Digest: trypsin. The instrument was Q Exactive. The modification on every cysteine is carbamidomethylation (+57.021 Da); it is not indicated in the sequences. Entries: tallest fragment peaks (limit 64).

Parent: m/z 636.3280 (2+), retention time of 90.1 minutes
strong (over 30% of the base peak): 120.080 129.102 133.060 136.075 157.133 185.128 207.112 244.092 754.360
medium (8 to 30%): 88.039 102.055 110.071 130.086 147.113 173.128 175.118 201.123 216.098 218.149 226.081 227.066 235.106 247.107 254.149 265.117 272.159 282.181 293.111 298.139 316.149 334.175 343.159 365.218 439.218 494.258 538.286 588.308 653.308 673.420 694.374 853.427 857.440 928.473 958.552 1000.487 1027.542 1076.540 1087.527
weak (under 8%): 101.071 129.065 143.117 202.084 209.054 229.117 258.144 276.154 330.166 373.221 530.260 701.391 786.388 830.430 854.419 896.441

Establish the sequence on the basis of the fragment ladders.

Precursor (2+) at m/z 636.3280: neutral mass 1270.641 Da.

Series: y; read from: C-terminus; start: water plus a proton (19.018):
y1 147.113: +128.095 = K
y2 276.154: +129.041 = E
y3 439.218: +163.064 = Y
y4 538.286: +99.068 = V
y5 653.308: +115.022 = D
y6 754.360: +101.052 = T
y7 853.427: +99.067 = V
y8 1000.487: +147.060 = F
y9 1087.527: +87.040 = S
MH+ - last y ion: 184.12 = maybe A + L/I; order not shown

b ladder as read from the N-terminus, with a proton (1.007) as the base:
b2 185.128: +184.121 = maybe A + L/I; order not shown
b3 272.159: +87.031 = S

That gives [184.121 Da]SFVTDVYEK; these steps do not settle the rest.

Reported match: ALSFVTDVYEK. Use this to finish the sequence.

184.121 Da is AL, whose residues add up to 184.121.
Whole peptide: calculated 1270.645 Da, measured 1270.641.

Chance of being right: 0.99
Peak labels: imm. D at 88.039, imm. E at 102.055, imm. F at 120.080, y1-18 at 129.102, y1-17 at 130.086, imm. Y at 136.075, y1 at 147.113, a2 at 157.133, b2 at 185.128, b3-18 at 254.149, y2-18 at 258.144, b3 at 272.159, y2 at 276.154, int. VTD-18 at 298.139, int. VTD at 316.149, int. SFV at 334.175, y3 at 439.218, y4 at 538.286, y5 at 653.308, y6 at 754.360, y7 at 853.427, y8 at 1000.487, y9 at 1087.527